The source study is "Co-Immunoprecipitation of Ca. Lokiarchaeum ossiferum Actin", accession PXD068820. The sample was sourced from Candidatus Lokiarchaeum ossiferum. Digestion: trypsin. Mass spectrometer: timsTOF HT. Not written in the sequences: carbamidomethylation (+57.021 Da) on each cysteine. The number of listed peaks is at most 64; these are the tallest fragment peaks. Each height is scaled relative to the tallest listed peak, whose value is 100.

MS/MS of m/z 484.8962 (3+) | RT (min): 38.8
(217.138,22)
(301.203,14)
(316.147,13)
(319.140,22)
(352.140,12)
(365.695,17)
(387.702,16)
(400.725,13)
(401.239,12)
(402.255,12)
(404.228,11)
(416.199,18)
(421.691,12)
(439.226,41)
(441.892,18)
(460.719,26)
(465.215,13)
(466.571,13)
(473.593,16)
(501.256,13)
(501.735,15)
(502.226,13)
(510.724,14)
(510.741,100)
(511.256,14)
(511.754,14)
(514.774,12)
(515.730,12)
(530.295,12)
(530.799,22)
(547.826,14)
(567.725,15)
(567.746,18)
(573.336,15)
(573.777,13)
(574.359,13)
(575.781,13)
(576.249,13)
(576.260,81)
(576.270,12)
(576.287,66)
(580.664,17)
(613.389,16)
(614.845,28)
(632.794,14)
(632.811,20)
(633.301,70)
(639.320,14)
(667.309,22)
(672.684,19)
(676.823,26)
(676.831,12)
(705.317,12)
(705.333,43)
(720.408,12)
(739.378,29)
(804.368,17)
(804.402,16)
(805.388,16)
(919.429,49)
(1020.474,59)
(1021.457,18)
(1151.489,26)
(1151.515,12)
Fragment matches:
510.741 y8^2
576.260 y9^2
576.287 y4
1020.474 y8
919.429 y7
705.333 y5
439.226 y3
667.309 y11-H2O^2
632.811 y10^2
567.746 y9-NH3^2
804.402 y6
501.735 y8-H2O^2
502.226 y8-NH3^2
1151.515 y9
Best hit: TSIMTDVEHYTR
Chance of being right: 99%
Modifications: none | Calculated monoisotopic mass: 1451.6715 Da | Matched intensity: 40% | Bonds covered: 8 of 11 | Species: Candidatus Lokiarchaeum | Measured neutral mass: 1451.667 Da | Residues the ladder does not order: T1-S2, Y10-R12